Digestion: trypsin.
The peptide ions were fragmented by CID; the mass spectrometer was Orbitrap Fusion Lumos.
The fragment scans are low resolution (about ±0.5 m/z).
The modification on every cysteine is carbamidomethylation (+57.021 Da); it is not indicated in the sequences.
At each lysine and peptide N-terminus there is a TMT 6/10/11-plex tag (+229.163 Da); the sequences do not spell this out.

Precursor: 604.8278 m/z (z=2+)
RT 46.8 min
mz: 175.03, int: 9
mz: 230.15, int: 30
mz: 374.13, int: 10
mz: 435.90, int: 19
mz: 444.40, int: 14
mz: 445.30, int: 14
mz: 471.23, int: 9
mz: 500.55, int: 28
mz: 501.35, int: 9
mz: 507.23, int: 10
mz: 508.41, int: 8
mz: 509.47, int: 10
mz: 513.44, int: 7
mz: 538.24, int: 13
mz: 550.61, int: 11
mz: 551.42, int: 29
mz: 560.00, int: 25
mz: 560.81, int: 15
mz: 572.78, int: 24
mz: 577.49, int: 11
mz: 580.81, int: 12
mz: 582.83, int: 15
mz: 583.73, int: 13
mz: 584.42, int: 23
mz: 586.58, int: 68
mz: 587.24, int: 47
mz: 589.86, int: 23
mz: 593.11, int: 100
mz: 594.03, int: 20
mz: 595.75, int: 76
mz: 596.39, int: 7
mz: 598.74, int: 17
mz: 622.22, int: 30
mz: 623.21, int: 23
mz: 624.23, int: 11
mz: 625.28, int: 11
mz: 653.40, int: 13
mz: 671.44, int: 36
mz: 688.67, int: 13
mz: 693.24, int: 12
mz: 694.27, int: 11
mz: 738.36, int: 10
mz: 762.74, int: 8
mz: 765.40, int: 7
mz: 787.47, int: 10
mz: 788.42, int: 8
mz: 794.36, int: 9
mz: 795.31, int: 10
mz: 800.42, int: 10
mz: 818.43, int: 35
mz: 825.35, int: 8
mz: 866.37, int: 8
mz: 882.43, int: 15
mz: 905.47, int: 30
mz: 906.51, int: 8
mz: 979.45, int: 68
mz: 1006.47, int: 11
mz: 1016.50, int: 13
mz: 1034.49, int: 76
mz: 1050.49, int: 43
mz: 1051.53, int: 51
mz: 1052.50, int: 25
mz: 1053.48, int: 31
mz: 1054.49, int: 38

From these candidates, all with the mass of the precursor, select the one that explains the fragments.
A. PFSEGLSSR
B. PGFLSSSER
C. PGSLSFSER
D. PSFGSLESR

Option C.

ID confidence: 0.99
Ion assignments:
- y1+, 175.03
- y4+, 538.24
- y5+, 625.28
- y6+, 738.36
- y7+, 825.35
- y8+, 882.43
- b3+, 471.23
- b4+, 584.42
- b5+, 671.44
- b6+, 818.43
- b7+, 905.47
- b8+, 1034.49
- y3-NH3+, 374.13
- b5-H2O+, 653.40
- b6-H2O+, 800.42
- b8-H2O+, 1016.50
- prec-H2O++, 595.75
- b7+ iso1, 906.51